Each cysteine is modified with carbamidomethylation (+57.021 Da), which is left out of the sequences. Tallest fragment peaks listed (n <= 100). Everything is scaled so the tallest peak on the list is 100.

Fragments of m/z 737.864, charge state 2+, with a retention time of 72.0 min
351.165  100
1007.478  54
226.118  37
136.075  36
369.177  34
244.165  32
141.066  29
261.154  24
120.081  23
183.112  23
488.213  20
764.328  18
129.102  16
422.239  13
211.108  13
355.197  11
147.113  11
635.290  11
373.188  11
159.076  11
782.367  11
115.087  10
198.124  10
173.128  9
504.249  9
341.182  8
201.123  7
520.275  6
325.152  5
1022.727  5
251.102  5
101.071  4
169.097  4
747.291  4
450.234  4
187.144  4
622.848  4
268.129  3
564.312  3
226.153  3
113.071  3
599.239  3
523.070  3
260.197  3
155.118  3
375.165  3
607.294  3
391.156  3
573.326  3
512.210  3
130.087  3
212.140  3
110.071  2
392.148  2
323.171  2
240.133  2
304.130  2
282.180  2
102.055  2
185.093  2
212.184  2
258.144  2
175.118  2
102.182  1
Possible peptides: {"(pyro)-QVGTVPQFDFEPK": "almost certain"}
Chemical formula: C69H99N15O21
Backbone bonds with an ion: 8 of 12
From protein: Serine--tRNA ligase (serS, A0AA87TG11)
Observed mass: 1473.713 Da
Order taken from the database: Q1-V2, P6-Q7, F8-D9, F10-E11
Fragment annotation: 101.07 [imm. Q]; 102.06 [imm. E]; 120.08 [imm. F]; 129.10 [y1-H2O]; 130.09 [y1-NH3]; 141.07 [int(GT-H2O)]; 147.11 [y1]; 159.08 [int(GT)]; 173.13 [int(TV-CO)]; 183.11 [a2]; 198.12 [int(PQ-CO)]; 201.12 [int(TV)]; 211.11 [b2]; 226.12 [int(PQ)]; 226.15 [y2-H2O]; 240.13 [a3]; 244.17 [y2]; 251.10 [b3-NH3]; 258.14 [int(VGT)]; 268.13 [b3]; 341.18 [a4]; 351.17 [b4-H2O]; 355.20 [y3-H2O]; 369.18 [b4]; 373.19 [int(PQF)]; 450.23 [b5-H2O]; 488.21 [int(PQFD)]; 504.25 [y8++]; 520.28 [y4]; 764.33 [int(PQFDFE)]; 782.37 [y6]; 1007.48 [y8]

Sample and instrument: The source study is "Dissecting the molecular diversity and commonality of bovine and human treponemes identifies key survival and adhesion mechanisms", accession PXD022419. Experimental condition: material: cell pellet. Proteins were cut into peptides with trypsin. Note that the instrument was Q Exactive.